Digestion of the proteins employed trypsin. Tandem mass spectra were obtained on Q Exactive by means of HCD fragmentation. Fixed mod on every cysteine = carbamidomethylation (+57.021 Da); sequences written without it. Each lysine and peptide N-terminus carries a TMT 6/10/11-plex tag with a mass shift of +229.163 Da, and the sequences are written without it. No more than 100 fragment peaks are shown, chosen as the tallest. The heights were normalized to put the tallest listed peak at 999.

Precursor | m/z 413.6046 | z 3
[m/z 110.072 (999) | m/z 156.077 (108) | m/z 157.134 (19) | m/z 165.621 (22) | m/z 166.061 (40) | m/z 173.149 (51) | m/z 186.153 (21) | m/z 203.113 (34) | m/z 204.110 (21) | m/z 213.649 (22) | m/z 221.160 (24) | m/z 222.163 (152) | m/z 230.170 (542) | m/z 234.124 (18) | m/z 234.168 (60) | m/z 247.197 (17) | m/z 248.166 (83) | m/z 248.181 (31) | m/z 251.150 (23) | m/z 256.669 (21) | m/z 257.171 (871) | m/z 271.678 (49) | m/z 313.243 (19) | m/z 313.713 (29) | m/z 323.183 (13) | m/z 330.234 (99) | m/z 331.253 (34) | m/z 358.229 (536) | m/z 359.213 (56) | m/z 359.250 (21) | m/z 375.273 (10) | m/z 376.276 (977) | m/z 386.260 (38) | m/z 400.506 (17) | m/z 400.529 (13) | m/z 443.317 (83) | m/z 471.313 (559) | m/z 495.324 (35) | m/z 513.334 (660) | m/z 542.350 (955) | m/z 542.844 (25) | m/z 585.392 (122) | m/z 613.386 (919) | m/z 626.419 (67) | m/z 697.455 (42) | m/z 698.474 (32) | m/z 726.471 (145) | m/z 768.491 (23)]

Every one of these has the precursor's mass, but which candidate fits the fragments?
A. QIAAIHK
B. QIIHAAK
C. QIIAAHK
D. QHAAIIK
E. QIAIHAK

Answer A: QIAAIHK. b and y ion matches: 12 for A, 4 for B, 7 for C, 2 for D and 6 for E.

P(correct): 99%
Annotated peaks: 110.072: immonium H, 230.170: cleaved tag, 251.150: int. IH, 257.171: y2++, 313.713: y3++, 330.234: a1, 358.229: b1, 359.250: y1-NH3, 376.276: y1, 443.317: a2, 471.313: b2, 495.324: y2-H2O, 513.334: y2, 542.350: b3, 585.392: a4, 613.386: b4, 626.419: y3, 697.455: y4, 698.474: a5, 726.471: b5, 768.491: y5